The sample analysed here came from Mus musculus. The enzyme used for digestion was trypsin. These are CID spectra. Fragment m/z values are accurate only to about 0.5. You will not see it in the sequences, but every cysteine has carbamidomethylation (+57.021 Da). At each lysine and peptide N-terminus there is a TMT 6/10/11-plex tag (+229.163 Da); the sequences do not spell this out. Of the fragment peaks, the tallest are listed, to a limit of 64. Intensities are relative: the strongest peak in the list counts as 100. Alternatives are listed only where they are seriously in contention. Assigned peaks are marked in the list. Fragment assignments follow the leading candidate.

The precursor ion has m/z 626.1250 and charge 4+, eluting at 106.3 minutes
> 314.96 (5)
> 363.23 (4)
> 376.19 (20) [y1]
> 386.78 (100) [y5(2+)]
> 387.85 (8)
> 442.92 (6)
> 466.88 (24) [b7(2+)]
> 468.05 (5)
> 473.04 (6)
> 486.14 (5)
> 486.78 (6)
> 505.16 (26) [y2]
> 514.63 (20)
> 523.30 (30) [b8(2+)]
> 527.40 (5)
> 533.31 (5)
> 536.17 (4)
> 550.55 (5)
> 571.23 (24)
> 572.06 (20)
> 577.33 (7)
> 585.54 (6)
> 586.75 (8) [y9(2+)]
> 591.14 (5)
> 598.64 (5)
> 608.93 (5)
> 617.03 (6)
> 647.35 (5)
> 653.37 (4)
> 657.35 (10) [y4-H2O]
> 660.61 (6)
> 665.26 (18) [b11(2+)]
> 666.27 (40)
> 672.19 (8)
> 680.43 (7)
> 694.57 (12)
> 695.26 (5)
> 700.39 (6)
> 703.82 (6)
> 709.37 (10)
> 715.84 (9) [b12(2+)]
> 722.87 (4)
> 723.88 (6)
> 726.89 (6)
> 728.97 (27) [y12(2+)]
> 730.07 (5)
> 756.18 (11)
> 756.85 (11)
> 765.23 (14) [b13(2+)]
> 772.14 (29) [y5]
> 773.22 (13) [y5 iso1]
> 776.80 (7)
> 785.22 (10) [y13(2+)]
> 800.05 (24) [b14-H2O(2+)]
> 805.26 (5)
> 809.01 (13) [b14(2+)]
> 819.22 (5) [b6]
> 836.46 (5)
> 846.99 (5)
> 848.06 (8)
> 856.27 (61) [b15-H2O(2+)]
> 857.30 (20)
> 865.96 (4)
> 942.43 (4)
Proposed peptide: ALNAGYILNGLTVSIPGLEK (99%)
PTMs: only the fixed ones
Molecular formula: C109[13C]8H195N25[15N]2O32
Share of listed intensity explained: 54%
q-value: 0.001
Source protein: Coatomer subunit gamma-1 (Copg1, Q9QZE5)
Position in protein: 541-560
Measured neutral mass: 2500.471 Da